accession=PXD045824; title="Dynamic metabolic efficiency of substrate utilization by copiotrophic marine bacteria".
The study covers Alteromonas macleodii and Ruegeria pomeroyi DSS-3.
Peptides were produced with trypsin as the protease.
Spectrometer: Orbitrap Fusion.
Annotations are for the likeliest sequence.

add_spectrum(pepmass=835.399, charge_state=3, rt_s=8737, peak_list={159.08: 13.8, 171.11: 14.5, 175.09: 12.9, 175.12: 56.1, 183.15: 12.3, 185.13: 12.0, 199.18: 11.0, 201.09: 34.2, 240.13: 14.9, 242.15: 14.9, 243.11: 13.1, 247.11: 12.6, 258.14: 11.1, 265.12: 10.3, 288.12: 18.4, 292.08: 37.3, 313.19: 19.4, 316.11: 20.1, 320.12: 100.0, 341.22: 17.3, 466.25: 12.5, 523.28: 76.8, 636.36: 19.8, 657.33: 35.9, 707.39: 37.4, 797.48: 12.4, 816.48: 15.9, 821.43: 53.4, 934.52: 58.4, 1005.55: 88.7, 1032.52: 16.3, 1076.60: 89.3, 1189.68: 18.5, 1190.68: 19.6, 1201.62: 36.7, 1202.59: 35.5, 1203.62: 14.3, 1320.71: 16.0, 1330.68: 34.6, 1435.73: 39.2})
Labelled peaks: 159.08 int TG, 171.11 int VA, 175.12 y1, 185.13 int LA, 201.09 int AE, 242.15 int ALG, 247.11 int YT-H2O, 265.12 int YT, 288.12 int TGE, 316.11 int AED, 320.12 b3, 466.25 y4, 523.28 y5, 636.36 y6, 707.39 y7, 821.43 y8, 934.52 y9, 1005.55 y10, 1076.60 y11, 1189.68 y12, 1190.68 y12 isotope, 1320.71 y13, 1435.73 y14
Proposed sequence: DGFYTGEVAEDMLAALNALGGPHR
Confidence: secure
Other possibilities: none close
Mods: none; Backbone bonds with an ion: 13 of 23; Protein match: Gamma-glutamyltranspeptidase, putative (SPO3411, Q5LN01); Protein positions: 203-226; Protein's organism: Ruegeria pomeroyi; Order not fixed by the main ion series: D1-F3, Y4-E10, G21-H23